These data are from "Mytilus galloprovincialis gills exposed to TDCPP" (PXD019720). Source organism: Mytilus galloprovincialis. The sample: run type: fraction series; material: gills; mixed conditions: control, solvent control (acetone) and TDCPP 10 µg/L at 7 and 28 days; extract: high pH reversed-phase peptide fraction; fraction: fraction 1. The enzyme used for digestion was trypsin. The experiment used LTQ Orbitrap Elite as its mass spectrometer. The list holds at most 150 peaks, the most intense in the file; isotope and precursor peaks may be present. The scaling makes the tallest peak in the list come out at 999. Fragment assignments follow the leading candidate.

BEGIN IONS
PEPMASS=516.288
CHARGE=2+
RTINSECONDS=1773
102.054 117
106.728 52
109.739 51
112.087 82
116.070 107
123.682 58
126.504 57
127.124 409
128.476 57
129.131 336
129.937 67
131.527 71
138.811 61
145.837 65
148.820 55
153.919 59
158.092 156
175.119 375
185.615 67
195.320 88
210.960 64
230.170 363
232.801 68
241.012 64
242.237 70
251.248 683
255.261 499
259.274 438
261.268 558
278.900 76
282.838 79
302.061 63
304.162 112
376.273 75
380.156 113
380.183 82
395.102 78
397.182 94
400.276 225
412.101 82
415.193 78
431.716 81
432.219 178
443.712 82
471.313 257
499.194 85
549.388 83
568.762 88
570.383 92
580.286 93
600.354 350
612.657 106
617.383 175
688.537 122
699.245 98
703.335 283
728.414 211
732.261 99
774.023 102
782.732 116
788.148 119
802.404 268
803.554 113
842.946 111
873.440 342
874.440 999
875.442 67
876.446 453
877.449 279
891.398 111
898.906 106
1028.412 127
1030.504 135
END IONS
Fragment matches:
175.12 → y1+
304.16 → y2+
432.22 → y3+
703.34 → y6+
400.28 → b2+
471.31 → b3+
600.35 → b4+
728.41 → b5+
158.09 → y1-NH3+
415.19 → y3-NH3+
102.05 → imm(E)
112.09 → imm(R-NH3)
230.17 → tag ion
127.12 → tag reporter
129.13 → tag reporter
Best candidate: [TMT6plex]-VAAEQER - secure, 98%
Elemental formula: C40[13C]4H75N12[15N]O15 | Bond coverage: 6 of 6 | Source protein: Myosin VI (MGAL_10B023042, A0A8B6H0Z6) | Residues: 931-937 | Residues whose order the peaks leave open: none